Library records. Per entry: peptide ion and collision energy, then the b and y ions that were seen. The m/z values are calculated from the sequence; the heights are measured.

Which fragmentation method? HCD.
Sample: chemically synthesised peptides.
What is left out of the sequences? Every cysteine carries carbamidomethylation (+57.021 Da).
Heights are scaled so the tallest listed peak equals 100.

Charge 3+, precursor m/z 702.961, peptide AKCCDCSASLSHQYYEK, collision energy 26
954.3715 100 y15++
200.1394 20 b2+
736.8274 20 y12++
874.3561 20 y14++
980.8848 20 b16++
867.3995 10 y6+

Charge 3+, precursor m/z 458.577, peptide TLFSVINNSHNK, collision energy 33
713.3325 100 y6+
826.4166 89 y7+
215.1390 72 b2+
261.1557 33 y2+
413.7119 29 y7++
599.2896 28 y5+
398.2146 25 y3+
925.4850 24 y8+
485.2467 23 y4+
506.7621 23 y9++
1012.5170 23 y9+
463.2462 16 y8++
580.2964 15 y10++
147.1128 11 y1+
357.1699 6 y6++
362.2074 3 b3+
449.2395 1 b4+

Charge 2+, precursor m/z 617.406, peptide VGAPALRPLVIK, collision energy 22
503.8422 100 y9++
147.1128 34 y1+
974.6146 34 b10+
260.1969 31 y2+
1087.6986 28 b11+
539.3608 22 y10++
487.8109 18 b10++
567.8715 18 y11++
1006.6772 13 y9+
544.3530 11 b11++
228.1343 10 b3+
157.0972 8 b2+
569.4021 8 y5+
665.4093 7 b7+
875.5461 4 b9+
359.2653 3 y3+
438.2767 3 b9++
725.5032 3 y6+
909.6244 3 y8+
396.2242 2 b5+
509.3082 2 b6+
838.5873 2 y7+
1134.7357 2 y11+
325.1870 1 b4+
1077.7142 1 y10+

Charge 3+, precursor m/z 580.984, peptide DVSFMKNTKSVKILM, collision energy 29
763.9253 100 y13++
215.1026 27 b2+
720.4093 18 y12++
690.4219 16 y6+
739.9054 16 b13++
646.8751 15 y11++
150.0583 13 y1+
263.1424 11 y2+
796.4474 10 b14++
302.1347 8 b3+
683.3634 6 b12++
504.3214 3 y4+
1033.6074 3 y9+
517.3074 2 y9++

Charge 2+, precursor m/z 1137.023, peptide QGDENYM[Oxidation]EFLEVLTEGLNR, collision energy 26
802.4418 100 y7+
689.3577 96 y6+
459.2674 69 y4+
901.5101 65 y8+
1030.5527 59 y9+
1143.6368 47 y10+
588.3100 34 y5+
1290.7052 33 y11+
1419.7478 18 y12+
289.1619 16 y2+
1471.6046 14 b12+
1566.7832 13 y13+
430.1569 11 b4+
983.3411 11 b8+
544.1998 10 b5+
707.2631 9 b6+
1243.4935 9 b10+
175.1190 8 y1+
402.2459 8 y3+
1130.4095 7 b9+
854.2985 6 b7+
1372.5361 6 b11+
1584.6886 6 b13+
865.4269 5 y14++
301.1143 3 b3+
1072.9939 3 y18++
1729.8466 2 y14+

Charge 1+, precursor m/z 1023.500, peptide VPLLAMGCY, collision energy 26
494.3337 100 b5+
625.3742 81 b6+
682.3956 46 b7+
842.4263 41 b8+
601.2109 37 y5+
423.2966 34 b4+
924.4318 32 y8+
714.2949 30 y6+
310.2125 18 b3+
530.1738 18 y4+
399.1333 12 y3+
342.1118 11 y2+
197.1284 7 b2+
827.3790 7 y7+

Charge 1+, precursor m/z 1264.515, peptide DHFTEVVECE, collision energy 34
253.0931 100 b2+
630.2518 87 b5+
400.1616 83 b3+
729.3203 78 b6+
501.2092 34 b4+
828.3887 24 b7+
957.4312 11 b8+
308.0911 10 y2+
437.1337 3 y3+
1117.4619 3 b9+
536.2021 2 y4+
148.0604 1 y1+
635.2705 1 y5+

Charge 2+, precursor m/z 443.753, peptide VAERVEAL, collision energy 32
787.4308 100 y7+
716.3937 56 y6+
684.3675 50 b6+
132.1019 29 y1+
755.4046 27 b7+
171.1128 14 b2+
456.2565 13 b4+
203.1390 12 y2+
587.3511 10 y5+
555.3250 5 b5+
342.6874 3 b6++
300.1554 1 b3+

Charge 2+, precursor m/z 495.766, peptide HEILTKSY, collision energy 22
182.0812 100 y1+
267.1088 72 b2+
269.1132 72 y2+
722.4196 72 b6+
405.2294 68 b7++
724.4240 65 y6+
853.4666 35 y7+
611.3399 31 y5+
380.1928 27 b3+
594.3246 27 b5+
493.2769 25 b4+
361.7134 14 b6++
498.2558 14 y4+
397.2082 8 y3+

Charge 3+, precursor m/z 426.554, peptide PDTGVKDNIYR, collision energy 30
680.3362 100 y5+
533.2880 89 y9++
590.8015 89 y10++
808.4312 71 y6+
565.3093 57 y4+
338.1823 43 y2+
404.7192 41 y6++
482.7642 36 y8++
213.0870 32 b2+
175.1190 27 y1+
451.2664 24 y3+
964.5211 15 y8+
371.1561 14 b4+
454.2534 13 y7++
470.2245 8 b5+
907.4996 8 y7+
314.1347 7 b3+
357.1768 7 b7++
713.3464 3 b7+
827.3893 3 b8+

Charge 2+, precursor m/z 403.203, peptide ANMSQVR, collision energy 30
620.3185 100 y5+
489.2780 99 y4+
186.0873 56 b2+
175.1190 41 y1+
402.2459 41 y3+
274.1874 16 y2+
734.3614 10 y6+
310.6629 3 y5++
317.1278 3 b3+

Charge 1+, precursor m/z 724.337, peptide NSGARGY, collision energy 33
486.2419 100 b5+
259.1037 73 b3+
202.0822 62 b2+
330.1408 42 b4+
543.2634 30 b6+
395.2037 14 y3+
523.2623 13 y5+
239.1026 12 y2+
610.2944 10 y6+
466.2408 9 y4+
182.0812 5 y1+

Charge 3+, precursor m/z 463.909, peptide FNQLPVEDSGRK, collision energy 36
887.4581 100 y8+
691.3369 97 y6+
444.2327 65 y8++
447.2674 63 y4+
562.2944 47 y5+
790.4053 41 y7+
390.1772 29 b3+
262.1186 28 b2+
224.1373 19 y4++
503.2613 11 b4+
395.7063 9 y7++
360.2354 8 y3+
147.1128 7 y1+
1000.5422 7 y9+
500.7747 5 y9++
600.3140 3 b5+
281.6508 2 y5++
303.2139 2 y2+